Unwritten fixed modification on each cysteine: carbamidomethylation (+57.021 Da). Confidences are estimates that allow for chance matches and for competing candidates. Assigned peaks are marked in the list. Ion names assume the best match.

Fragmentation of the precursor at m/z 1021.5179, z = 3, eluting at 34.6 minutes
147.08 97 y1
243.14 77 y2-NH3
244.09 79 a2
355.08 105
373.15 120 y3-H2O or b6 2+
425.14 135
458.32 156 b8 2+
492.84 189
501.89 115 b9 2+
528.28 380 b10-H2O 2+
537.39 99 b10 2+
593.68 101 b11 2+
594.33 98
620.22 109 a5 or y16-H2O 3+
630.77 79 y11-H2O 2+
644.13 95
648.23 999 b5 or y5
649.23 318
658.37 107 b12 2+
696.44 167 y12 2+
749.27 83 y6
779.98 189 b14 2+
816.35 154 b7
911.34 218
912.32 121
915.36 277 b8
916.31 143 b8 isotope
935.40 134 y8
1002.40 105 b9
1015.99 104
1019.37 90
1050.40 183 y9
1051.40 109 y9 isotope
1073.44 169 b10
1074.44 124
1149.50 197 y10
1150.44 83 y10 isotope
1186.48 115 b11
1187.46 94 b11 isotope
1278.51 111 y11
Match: RDNYVPAVSALEQDIIEVDADTKEMLK
Estimated probability: 98%
Modifications: none
Mass error: +1.3 ppm
Precursor neutral mass: 3061.532 Da
Stretches of unproven order: R1-A7, Q13-D14, A20-D21, T22-L26

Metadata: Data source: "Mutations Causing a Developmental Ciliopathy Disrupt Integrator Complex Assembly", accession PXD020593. Species listed for the study: Drosophila melanogaster and Homo sapiens. Sample details: strain: S2. The enzyme used for digestion was trypsin. The experiment used Orbitrap Fusion as its mass spectrometer. MS2 resolution: low (0.5 m/z tolerance).